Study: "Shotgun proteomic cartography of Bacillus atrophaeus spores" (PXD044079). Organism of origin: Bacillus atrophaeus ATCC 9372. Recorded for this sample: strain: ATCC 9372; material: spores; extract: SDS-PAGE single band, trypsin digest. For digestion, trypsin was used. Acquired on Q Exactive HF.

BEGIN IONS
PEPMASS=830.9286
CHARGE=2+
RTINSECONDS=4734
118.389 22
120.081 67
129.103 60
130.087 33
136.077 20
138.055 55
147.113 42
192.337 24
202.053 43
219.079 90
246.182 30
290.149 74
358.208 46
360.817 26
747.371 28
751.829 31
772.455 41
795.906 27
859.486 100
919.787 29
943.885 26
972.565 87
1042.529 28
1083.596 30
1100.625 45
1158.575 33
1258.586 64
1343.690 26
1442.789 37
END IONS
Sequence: AM[Oxidation]VNEQLSSTIIGGPK, probability 99%
PTMs: oxidation on M2
Chemical formula: C70H121N19O25S
Calculated mass: 1659.8502 Da
Matched intensity: 56%
Cleavages seen: 8 of 15
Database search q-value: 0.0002
From protein: Alkanal monooxygenase (BATR1942_14975, A0ABN3ZI04)
Taxon: Bacillus atrophaeus
Observed mass: 1659.843 Da
Residues the ladder does not order: A1-M2, N4-E5, S9-I12, G13-P15
Explained peaks: 859.49 = y9, 219.08 = b2, 972.57 = y10, 290.15 = a3, 129.10 = y1-H2O, 358.21 = y4, 1100.63 = y11, 147.11 = y1, 772.46 = y8, 1442.79 = y14, 130.09 = y1-NH3, 1083.60 = y11-NH3, 1343.69 = y13